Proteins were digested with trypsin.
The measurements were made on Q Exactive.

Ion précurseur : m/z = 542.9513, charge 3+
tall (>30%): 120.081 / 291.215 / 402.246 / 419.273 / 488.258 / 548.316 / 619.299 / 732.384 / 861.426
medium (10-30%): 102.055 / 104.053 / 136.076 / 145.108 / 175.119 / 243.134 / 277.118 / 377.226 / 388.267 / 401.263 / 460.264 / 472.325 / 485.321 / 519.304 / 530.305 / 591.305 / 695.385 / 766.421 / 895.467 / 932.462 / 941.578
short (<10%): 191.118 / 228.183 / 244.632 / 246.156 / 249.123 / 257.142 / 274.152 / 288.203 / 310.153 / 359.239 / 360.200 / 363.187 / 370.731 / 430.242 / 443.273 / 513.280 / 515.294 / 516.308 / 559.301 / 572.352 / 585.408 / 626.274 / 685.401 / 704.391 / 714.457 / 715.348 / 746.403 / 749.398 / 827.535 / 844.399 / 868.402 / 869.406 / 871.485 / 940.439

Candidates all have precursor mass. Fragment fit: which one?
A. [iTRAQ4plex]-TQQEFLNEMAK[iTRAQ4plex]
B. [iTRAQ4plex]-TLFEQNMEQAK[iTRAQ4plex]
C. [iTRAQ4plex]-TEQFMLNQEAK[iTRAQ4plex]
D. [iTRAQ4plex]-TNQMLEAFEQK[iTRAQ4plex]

Option: D; peptide: [iTRAQ4plex]-TNQMLEAFEQK[iTRAQ4plex]. How many b and y ions match? 2 for A, 3 for B, 2 for C and 13 for D.

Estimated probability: 99%
Interpreted peaks:
291.215  y1
419.273  y2
548.316  y3
695.385  y4
766.421  y5
895.467  y6
246.156  b1
360.200  b2
488.258  b3
619.299  b4
732.384  b5
861.426  b6
932.462  b7
401.263  y2-H2O
402.246  y2-NH3
530.305  y3-H2O
749.398  y5-NH3
844.399  b6-NH3
460.264  a3
591.305  a4
704.391  a5
243.134  internal LE
249.123  internal FE-CO
277.118  internal FE
102.055  E immonium
104.053  M immonium
120.081  F immonium
145.108  tag ion